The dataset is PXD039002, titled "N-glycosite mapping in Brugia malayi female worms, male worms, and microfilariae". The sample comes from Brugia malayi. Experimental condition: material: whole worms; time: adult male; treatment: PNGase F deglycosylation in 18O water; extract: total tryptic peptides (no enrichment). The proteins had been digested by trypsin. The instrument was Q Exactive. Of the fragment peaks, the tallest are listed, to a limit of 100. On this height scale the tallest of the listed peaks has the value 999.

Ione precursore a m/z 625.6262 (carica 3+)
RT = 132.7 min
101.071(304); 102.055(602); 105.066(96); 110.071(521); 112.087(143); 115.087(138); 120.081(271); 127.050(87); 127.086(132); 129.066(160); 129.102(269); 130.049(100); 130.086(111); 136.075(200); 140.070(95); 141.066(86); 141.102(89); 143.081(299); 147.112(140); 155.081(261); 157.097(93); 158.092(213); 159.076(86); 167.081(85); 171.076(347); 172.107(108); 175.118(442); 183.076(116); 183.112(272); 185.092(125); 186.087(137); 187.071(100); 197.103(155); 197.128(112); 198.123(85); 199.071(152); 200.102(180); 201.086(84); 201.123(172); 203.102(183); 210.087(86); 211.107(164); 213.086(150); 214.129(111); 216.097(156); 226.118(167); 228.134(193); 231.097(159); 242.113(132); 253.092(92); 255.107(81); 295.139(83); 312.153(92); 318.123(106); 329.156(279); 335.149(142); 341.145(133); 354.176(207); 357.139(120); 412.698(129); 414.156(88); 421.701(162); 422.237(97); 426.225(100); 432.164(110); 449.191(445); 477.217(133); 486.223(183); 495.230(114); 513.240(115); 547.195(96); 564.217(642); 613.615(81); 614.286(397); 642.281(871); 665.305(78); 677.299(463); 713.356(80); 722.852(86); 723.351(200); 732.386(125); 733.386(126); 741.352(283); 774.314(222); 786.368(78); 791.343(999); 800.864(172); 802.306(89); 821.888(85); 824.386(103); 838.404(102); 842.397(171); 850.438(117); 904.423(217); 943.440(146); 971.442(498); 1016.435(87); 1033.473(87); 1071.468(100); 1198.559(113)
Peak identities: 175.118 = y1, 335.149 = y2, 449.191 = y3, 564.217 = y4, 677.299 = y5, 791.343 = y6, 904.423 = y7, 1033.473 = y8, 214.129 = b2, 329.156 = b3, 513.240 = b5, 642.281 = b6, 741.352 = b7, 842.397 = b8, 421.701 = b8++, 971.442 = b9, 486.223 = b9++, 1198.559 = b11, 158.092 = y1-NH3, 318.123 = y2-NH3, 432.164 = y3-NH3, 547.195 = y4-NH3, 774.314 = y6-NH3, 1016.435 = y8-NH3, 197.103 = b2-NH3, 495.230 = b5-H2O, 824.386 = b8-H2O, 412.698 = b8-H2O++, 477.217 = b9-H2O++, 614.286 = a6, 713.356 = a7, 943.440 = a9, 157.097 = internal-PS-CO, 167.081 = internal-PS-H2O, 183.112 = internal-VT-H2O, 185.092 = internal-PS, 201.123 = internal-VT, 203.102 = internal-TE-CO, 213.086 = internal-DP, 228.134 = internal-LN, 231.097 = internal-TE, 102.055 = immonium E, 112.087 = immonium R-NH3
Call: GRDPSEVTELNLDNC(+57.02)R
Chance of being right: 99%
PTMs: carbamidomethylation on C15
Formula: C74H123N25O30S
Precursor error: -1.1 ppm
Backbone bonds with an ion: 13 of 15
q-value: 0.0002
Species: Brugia malayi
Residues the ladder does not order: G1-R2, P4-S5